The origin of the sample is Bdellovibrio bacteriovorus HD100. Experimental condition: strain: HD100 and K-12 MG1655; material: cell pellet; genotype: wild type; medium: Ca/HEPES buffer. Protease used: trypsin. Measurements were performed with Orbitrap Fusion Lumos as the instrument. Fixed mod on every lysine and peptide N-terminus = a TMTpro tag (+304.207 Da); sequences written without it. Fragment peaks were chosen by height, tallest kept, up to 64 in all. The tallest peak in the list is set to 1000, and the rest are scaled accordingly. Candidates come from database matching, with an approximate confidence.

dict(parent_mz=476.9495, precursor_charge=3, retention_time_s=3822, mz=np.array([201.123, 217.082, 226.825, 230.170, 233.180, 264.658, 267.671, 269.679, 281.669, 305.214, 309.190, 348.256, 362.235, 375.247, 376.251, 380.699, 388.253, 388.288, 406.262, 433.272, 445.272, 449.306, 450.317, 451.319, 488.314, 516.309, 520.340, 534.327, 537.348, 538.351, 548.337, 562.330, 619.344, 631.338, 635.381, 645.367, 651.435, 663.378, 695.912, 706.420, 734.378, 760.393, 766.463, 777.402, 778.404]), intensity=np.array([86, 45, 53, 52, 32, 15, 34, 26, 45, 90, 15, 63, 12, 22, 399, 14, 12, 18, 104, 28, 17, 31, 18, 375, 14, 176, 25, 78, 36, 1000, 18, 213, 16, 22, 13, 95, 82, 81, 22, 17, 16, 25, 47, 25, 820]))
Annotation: 451.32 y1 | 538.35 y2 | 269.68 y2^2 | 651.44 y3 | 766.46 y4 | 376.25 b1 | 562.33 b2 | 663.38 b3 | 778.40 b4 | 520.34 y2-H2O | 645.37 b3-H2O | 760.39 b4-H2O | 348.26 a1 | 635.38 a3 | 201.12 int IS | 217.08 int TD | 305.21 tag ion
Peptide: AWTDISK (99%)
Chemical formula: C53[13C]14H107N11[15N]4O18
Precursor error: -0.2 ppm
Protein match: Small ribosomal subunit protein bS1 (rpsA, Q6MP05)
Residues: 128-134
Measured neutral mass: 1427.827 Da